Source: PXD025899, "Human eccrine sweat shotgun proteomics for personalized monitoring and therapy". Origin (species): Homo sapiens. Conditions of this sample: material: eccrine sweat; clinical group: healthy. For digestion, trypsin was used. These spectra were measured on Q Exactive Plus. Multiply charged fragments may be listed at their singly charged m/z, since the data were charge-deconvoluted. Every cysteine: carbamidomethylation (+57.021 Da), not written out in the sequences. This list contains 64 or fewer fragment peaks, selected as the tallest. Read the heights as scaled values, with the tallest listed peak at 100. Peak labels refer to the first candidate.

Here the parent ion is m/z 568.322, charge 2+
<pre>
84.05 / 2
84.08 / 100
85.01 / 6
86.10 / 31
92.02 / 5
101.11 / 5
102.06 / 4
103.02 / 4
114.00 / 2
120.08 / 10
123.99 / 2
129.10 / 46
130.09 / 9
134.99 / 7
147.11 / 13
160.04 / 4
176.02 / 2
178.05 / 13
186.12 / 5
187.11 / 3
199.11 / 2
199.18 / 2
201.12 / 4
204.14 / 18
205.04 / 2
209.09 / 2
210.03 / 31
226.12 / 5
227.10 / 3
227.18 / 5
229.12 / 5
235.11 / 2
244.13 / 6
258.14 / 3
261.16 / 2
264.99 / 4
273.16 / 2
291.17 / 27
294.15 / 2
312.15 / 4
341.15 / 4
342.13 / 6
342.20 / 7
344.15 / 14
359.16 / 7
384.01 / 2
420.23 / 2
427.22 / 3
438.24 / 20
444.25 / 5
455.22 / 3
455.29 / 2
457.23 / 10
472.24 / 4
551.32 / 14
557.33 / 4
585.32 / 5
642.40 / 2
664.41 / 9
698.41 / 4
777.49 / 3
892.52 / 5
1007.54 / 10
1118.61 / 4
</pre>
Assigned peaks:
- y1 +K, 147.11
- y2 +G, 204.14
- y3 +S, 291.17
- y4 +F, 438.24
- y5 +L, 551.32
- y6 +I, 664.41
- y7 +I, 777.49
- y8 +D, 892.52
- y9 +D, 1007.54
- b2 +KD, 244.13
- b3 +D, 359.16
- b4 +I, 472.24
- b5 +I, 585.32
- b6 +L, 698.41
- y1-H2O, 129.10
- y1-NH3, 130.09
- y2-H2O, 186.12
- y2-NH3, 187.11
- y3-H2O, 273.16
- y4-H2O, 420.23
- b2-H2O, 226.12
- b2-NH3, 227.10
- b3-H2O, 341.15
- b3-NH3, 342.13
- b4-NH3, 455.22
- a1, 101.11
- a4, 444.25
- a5, 557.33
- internal-II-CO, 199.18
- internal-DI-CO, 201.12
- internal-II, 227.18
- internal-DI, 229.12
- internal-FS, 235.11
- internal-LF, 261.16
- internal-DII, 342.20
- internal-DDI, 344.15
- internal-DIIL, 455.29
- internal-DDII, 457.23
- Imm-K-NH3, 84.08
- Imm-L/I, 86.10
- Imm-F, 120.08
Top candidate: KDDIILFSGK
P(correct): 99%
Modified residues: none; Elemental formula: C52H86N12O16; Intensity explained: 80%; Backbone bonds with an ion: 9 of 9; Source protein: Serpin B7 (SERPINB7, O75635); Species: Homo sapiens; Precursor neutral mass: 1134.629 Da; Residues whose order the peaks leave open: none